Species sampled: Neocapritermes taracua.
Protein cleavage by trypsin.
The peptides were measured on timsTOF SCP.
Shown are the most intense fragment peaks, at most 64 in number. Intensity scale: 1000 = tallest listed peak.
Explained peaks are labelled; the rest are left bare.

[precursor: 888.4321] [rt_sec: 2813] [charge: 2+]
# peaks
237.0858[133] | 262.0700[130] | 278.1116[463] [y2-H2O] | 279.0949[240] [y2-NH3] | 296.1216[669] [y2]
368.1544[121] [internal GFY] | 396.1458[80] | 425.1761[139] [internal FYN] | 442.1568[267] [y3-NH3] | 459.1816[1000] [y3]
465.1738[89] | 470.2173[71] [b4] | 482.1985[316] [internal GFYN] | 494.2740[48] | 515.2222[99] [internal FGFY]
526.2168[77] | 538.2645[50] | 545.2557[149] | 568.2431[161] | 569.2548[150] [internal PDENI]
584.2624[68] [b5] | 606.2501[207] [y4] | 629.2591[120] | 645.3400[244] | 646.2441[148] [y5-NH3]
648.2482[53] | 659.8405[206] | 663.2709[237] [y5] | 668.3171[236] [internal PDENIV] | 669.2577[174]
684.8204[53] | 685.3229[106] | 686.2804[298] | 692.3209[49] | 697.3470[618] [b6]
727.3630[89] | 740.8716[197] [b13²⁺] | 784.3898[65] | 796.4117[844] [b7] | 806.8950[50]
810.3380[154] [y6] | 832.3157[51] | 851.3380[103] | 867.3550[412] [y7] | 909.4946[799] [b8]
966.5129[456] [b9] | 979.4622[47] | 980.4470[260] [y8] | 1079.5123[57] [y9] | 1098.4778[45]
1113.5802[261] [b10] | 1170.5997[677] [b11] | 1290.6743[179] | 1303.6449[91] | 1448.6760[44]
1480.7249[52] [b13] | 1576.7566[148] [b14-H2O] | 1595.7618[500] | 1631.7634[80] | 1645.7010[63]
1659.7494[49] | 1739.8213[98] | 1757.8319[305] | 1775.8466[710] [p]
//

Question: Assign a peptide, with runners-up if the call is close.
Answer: KPDENIVLGFGFYNY (firm)

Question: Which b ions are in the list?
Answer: b4, b5, b6, b7, b8, b9, b10, b11 and b13.